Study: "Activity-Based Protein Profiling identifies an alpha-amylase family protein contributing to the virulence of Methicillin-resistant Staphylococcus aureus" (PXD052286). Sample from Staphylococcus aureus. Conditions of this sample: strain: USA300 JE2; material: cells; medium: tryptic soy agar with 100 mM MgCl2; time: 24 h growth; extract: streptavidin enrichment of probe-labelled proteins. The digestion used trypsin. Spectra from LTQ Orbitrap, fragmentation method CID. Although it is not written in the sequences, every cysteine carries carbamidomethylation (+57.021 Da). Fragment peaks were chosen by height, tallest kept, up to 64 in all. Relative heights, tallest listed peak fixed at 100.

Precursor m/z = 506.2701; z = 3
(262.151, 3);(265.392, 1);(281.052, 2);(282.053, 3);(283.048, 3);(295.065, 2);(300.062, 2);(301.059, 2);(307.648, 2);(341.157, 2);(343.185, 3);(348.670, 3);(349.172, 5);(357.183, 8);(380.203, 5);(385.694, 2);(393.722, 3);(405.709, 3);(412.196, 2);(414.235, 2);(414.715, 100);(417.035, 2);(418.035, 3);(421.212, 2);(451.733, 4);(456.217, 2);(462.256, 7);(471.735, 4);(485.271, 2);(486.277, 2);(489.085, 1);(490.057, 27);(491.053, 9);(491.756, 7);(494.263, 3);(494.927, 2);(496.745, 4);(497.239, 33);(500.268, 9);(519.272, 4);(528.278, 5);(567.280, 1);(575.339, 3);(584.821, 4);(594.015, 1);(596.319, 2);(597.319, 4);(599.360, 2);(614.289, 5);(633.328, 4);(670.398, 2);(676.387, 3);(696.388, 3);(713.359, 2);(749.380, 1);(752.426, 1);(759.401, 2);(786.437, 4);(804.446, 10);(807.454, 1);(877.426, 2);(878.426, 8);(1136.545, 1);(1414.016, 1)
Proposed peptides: {"NKDQQVGATILDSK": "99%"}
Mods: none
Molecular formula: C63H109N19O24
Theoretical neutral mass: 1515.7893 Da
Error: -0.5 ppm
Matched intensity: 25%
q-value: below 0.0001
Measured neutral mass: 1515.788 Da
Ions assigned:
(262.151, 3) <unassigned>;(265.392, 1) <unassigned>;(281.052, 2) <unassigned>;(282.053, 3) <unassigned>;(283.048, 3) <unassigned>;(295.065, 2) <unassigned>;(300.062, 2) <unassigned>;(301.059, 2) <unassigned>;(307.648, 2) <b_5++>;(341.157, 2) <unassigned>;(343.185, 3) <unassigned>;(348.670, 3) <b_6-NH3++>;(349.172, 5) <y_3>;(357.183, 8) <b_6++>;(380.203, 5) <unassigned>;(385.694, 2) <b_7++>;(393.722, 3) <y_8-H2O++>;(405.709, 3) <unassigned>;(412.196, 2) <unassigned>;(414.235, 2) <unassigned>;(414.715, 100) <unassigned>;(417.035, 2) <unassigned>;(418.035, 3) <unassigned>;(421.212, 2) <b_8++>;(451.733, 4) <unassigned>;(456.217, 2) <unassigned>;(462.256, 7) <y_4>;(471.735, 4) <b_9++>;(485.271, 2) <unassigned>;(486.277, 2) <unassigned>;(489.085, 1) <unassigned>;(490.057, 27) <unassigned>;(491.053, 9) <unassigned>;(491.756, 7) <unassigned>;(494.263, 3) <unassigned>;(494.927, 2) <unassigned>;(496.745, 4) <unassigned>;(497.239, 33) <unassigned>;(500.268, 9) <prec-H2O+++>;(519.272, 4) <b_10-H2O++>;(528.278, 5) <b_10++>;(567.280, 1) <unassigned>;(575.339, 3) <y_5>;(584.821, 4) <b_11++>;(594.015, 1) <unassigned>;(596.319, 2) <unassigned>;(597.319, 4) <unassigned>;(599.360, 2) <unassigned>;(614.289, 5) <b_5>;(633.328, 4) <b_12-H2O++>;(670.398, 2) <unassigned>;(676.387, 3) <y_6>;(696.388, 3) <unassigned>;(713.359, 2) <b_6>;(749.380, 1) <unassigned>;(752.426, 1) <unassigned>;(759.401, 2) <unassigned>;(786.437, 4) <y_8-H2O>;(804.446, 10) <y_8>;(807.454, 1) <unassigned>;(877.426, 2) <unassigned>;(878.426, 8) <unassigned>;(1136.545, 1) <unassigned>;(1414.016, 1) <unassigned>